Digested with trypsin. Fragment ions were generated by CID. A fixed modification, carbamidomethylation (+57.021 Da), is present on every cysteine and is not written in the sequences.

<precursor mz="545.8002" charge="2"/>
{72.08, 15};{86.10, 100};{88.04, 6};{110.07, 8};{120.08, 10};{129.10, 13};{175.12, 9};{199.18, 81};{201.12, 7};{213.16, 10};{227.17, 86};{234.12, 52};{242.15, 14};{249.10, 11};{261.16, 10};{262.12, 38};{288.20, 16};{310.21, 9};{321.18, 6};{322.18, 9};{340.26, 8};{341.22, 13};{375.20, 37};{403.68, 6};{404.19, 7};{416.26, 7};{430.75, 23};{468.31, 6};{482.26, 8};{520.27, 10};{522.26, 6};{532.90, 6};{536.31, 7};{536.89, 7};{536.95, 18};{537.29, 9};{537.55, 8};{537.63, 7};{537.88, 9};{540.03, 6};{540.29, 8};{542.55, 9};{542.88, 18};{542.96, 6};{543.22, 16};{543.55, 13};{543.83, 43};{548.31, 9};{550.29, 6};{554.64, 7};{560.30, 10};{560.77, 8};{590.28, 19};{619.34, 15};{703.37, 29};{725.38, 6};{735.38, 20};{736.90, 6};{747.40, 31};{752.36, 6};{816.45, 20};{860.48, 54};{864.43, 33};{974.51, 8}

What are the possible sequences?
LLESTMQIR (0.98)

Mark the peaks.
imm. L/I (86.10), y1 (175.12), a2 (199.18), b2 (227.17), y2 (288.20), y3 (416.26), prec-NH3^2 (537.29), y6 (735.38), y7 (864.43)

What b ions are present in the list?
b2.

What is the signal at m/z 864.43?
The signal at m/z 864.43 is annotated y7: the last 7 residues (ESTMQIR), charge 1+.

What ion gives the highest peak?
The annotation at m/z 86.10 is imm. L/I, which stands for the immonium ion of leucine or isoleucine.